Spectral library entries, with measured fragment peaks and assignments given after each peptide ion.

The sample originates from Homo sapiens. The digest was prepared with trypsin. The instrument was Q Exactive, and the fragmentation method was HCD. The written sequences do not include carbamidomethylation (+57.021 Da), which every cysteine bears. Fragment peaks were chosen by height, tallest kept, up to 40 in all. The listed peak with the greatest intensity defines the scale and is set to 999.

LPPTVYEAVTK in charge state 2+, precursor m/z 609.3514
```text
84.082 / 111 "imm K-NH3"
86.097 / 451 "imm L/I"
98.061 / 57
101.072 / 47
110.072 / 83
120.082 / 77
126.057 / 84
129.104 / 216 "y(1)-H2O"
130.087 / 45 "y(1)-NH3"
136.078 / 98 "imm Y"
147.115 / 121 "y(1)"
157.136 / 40
175.121 / 43
183.151 / 528 "a(2)"
199.111 / 42 "int(PT)"
201.125 / 56 "int(TV)"
211.147 / 322 "b(2)"
230.077 / 82
248.164 / 127 "y(2)"
301.118 / 97
355.073 / 170
418.267 / 77 "y(4)"
504.278 / 212 "y(9)^2"
543.794 / 66 "y(10)-H2O^2"
552.807 / 999 "y(10)^2"
590.283 / 41
643.314 / 50
661.328 / 111 "int(PTVYEA)"
710.381 / 131 "y(6)"
732.426 / 86
758.377 / 53
760.401 / 77
803.461 / 73
809.445 / 95 "y(7)"
857.437 / 62
910.487 / 117 "y(8)"
916.540 / 42
989.539 / 53 "y(9)-H2O"
1007.552 / 794 "y(9)"
1104.574 / 48
```
Assignment confidence: almost certain

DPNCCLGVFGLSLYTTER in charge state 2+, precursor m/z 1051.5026
```text
175.120 / 154 "y(1)"
327.134 / 78 "b(3)"
344.170 / 76
359.138 / 122
372.138 / 78 "int(PNC)"
405.208 / 89 "y(3)"
487.167 / 137 "b(4)"
506.263 / 158 "y(4)"
556.177 / 87
647.191 / 134 "b(5)"
669.314 / 240 "y(5)"
760.281 / 155 "b(6)"
782.414 / 106 "y(6)"
817.309 / 149 "b(7)"
869.447 / 346 "y(7)"
916.381 / 171 "b(8)"
982.534 / 87 "y(8)"
1033.502 / 69
1039.553 / 579 "y(9)"
1076.505 / 108
1100.585 / 889
1101.063 / 68
1129.104 / 87
1151.106 / 503
1186.631 / 999 "y(10)"
1187.607 / 540
1188.589 / 155
1189.577 / 78
1200.625 / 217
1236.149 / 180
1285.703 / 218 "y(11)"
1286.680 / 97
1293.667 / 376
1342.720 / 863 "y(12)"
1455.811 / 330 "y(13)"
1468.642 / 96
1472.743 / 135
1615.813 / 331 "y(14)"
1775.855 / 123 "y(15)"
1776.885 / 93
```
Assignment confidence: almost certain